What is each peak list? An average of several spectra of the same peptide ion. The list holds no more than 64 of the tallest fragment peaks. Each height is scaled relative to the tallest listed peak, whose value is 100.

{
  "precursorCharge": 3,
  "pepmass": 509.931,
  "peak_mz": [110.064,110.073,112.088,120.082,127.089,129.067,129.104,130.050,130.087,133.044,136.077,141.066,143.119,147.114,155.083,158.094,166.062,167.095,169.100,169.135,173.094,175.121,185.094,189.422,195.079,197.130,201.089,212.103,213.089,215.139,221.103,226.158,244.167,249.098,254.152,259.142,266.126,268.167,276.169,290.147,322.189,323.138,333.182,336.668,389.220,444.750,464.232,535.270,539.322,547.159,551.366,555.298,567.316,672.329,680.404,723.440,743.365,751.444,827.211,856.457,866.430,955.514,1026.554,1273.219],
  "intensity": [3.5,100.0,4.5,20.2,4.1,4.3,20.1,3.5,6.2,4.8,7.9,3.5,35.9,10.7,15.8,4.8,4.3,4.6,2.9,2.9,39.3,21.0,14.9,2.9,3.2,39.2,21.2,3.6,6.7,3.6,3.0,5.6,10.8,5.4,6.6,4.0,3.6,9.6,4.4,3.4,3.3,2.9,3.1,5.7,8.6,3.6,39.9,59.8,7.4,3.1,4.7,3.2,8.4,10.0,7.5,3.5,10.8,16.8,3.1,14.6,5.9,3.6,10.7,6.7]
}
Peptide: AELM[+57.0215]AVLAHAGMTR
Assignment confidence: confident, 98%
Share of listed intensity explained: 49%; Bonds covered: 9 of 13; Protein: Biosynthetic arginine decarboxylase (speA, P21170); Position in protein: 153-166; Order not shown by the fragments: A1-E2, L3-M4, V6-L7, G11-M12
Explained peaks: 110.07 [Imm-H], 112.09 [Imm-R-NH3], 129.07 [internal-AG], 158.09 [y_1-NH3], 173.09 [a_2], 175.12 [y_1], 201.09 [b_2], 259.14 [y_2-NH3], 266.13 [internal-HAG], 276.17 [y_2], 322.19 [internal-LAH], 336.67 [y_6²⁺], 464.23 [y_4], 535.27 [y_5], 743.37 [y_7], 856.46 [b_8], 955.51 [y_9], 1026.55 [y_10]

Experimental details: Organism of origin: Escherichia coli. Fragmentation used: HCD.